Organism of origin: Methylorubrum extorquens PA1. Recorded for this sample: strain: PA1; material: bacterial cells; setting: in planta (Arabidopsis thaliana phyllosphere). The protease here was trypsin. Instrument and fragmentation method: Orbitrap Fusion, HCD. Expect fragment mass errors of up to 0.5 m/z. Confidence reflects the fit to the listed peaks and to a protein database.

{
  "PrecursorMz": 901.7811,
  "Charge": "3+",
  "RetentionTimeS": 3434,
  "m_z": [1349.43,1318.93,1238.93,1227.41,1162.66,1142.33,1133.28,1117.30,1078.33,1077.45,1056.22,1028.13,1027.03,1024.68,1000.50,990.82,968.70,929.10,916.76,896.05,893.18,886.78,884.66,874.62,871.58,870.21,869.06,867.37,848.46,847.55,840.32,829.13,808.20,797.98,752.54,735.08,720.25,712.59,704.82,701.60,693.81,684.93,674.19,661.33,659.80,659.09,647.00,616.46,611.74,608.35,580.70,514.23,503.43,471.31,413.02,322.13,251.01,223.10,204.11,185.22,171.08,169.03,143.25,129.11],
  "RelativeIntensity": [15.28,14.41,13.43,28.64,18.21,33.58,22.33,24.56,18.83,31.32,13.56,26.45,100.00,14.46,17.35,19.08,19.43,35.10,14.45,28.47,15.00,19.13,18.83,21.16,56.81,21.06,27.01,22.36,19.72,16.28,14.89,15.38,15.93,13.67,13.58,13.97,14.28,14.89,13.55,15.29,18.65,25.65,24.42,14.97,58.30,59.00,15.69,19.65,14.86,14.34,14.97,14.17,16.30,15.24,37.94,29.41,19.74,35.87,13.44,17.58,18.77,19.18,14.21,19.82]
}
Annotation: 1027.03 is y17 2+ | 659.09 is b12 2+ | 871.58 is y14 2+ | 223.10 is a2 | 929.10 is y15 2+ | 1142.33 is y19 2+ | 1077.45 is y18 2+ | 322.13 is b3 | 1227.41 is y21 2+ | 896.05 is p-H2O 3+ | 874.62 is y7 | 251.01 is b2 | 693.81 is y11 2+ | 847.55 is b8 | 514.23 is y4-NH3
Ranked matches:
1. SYAVETPVNEQVNLREEN[Deamidated]VQVER	40%
2. SYAVETPVN[Deamidated]EQVNLREENVQVER	20%
3. SYAVETPVNEQVNLREENVQ[Deamidated]VER	10%
4. SYAVETPVNEQVN[Deamidated]LREENVQVER	5%
5. something else	25%
The site of the modification is ambiguous.
Measured neutral mass: 2702.321 Da